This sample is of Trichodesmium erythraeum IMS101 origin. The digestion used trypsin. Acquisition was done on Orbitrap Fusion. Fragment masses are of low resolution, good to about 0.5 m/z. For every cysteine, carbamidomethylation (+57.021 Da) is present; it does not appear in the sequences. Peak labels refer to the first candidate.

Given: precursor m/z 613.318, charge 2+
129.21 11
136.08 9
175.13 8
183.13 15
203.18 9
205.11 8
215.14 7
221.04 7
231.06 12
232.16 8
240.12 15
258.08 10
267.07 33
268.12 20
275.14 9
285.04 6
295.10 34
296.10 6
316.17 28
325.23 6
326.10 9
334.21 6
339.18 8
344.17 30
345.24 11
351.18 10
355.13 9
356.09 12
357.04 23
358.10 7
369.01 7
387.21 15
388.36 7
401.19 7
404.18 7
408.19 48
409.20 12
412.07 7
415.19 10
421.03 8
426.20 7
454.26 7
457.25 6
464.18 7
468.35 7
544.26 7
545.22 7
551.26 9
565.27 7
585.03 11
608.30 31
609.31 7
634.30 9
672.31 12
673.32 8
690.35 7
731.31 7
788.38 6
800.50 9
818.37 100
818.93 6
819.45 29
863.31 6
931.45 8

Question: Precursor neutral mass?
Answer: That works out to 1224.621 Da: (m/z − 1.00728) × 2.

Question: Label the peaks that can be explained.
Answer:
275.14	y2
404.18	y3
551.26	y4
608.30	y5
818.37	y7
931.45	y8
295.10	b2
408.19	b3
258.08	y2-NH3
387.21	y3-NH3
267.07	a2
409.20	b3 isotope
609.31	y5 isotope

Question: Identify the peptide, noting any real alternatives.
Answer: M[Oxidation]FIPIGFEQK, confident